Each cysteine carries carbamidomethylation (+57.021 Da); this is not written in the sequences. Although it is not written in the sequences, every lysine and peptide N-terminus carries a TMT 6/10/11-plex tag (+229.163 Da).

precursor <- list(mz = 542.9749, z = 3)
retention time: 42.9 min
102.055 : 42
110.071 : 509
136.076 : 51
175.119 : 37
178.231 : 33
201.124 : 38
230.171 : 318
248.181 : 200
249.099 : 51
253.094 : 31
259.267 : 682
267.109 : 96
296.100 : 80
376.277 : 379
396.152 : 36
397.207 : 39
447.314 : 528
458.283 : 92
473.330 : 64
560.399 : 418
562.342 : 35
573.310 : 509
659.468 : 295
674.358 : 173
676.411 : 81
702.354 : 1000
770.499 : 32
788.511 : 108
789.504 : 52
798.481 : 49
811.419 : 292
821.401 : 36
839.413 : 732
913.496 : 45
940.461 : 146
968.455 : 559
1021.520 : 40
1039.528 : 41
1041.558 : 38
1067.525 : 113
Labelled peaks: 102.06 = immonium E; 110.07 = immonium H; 230.17 = cleaved tag; 249.10 = int. EH-H2O; 267.11 = int. EH; 376.28 = y1+; 396.15 = int. EHE; 447.31 = y2+; 458.28 = b2+; 560.40 = y3+; 573.31 = b3+; 659.47 = y4+; 674.36 = a4+; 702.35 = b4+; 770.50 = y5-H2O+; 788.51 = y5+; 811.42 = a5+; 821.40 = b5-H2O+; 839.41 = b5+; 940.46 = a6+; 968.46 = b6+; 1039.53 = a7+; 1067.53 = b7+
ID: LDDEHEVIAK (confidence 99%)
Elemental formula: C66[13C]8H121N15[15N]2O23; Precursor mass error: -0.1 ppm; Bond coverage: 8 of 9; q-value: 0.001; Protein: Spore coat protein E (cotE, P14016); Protein positions: 97-106; Peptide ends: one end was not made by the enzyme; Order not fixed by the main ion series: L1-D2

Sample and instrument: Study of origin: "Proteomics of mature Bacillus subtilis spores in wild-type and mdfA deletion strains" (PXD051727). The sample was obtained from Bacillus subtilis PY79. Sample conditions: strain: PY79; material: mature spores; extract: high pH reversed-phase peptide fraction; fraction: 1. Enzymatic digestion was performed using trypsin. The instrument was Orbitrap Fusion.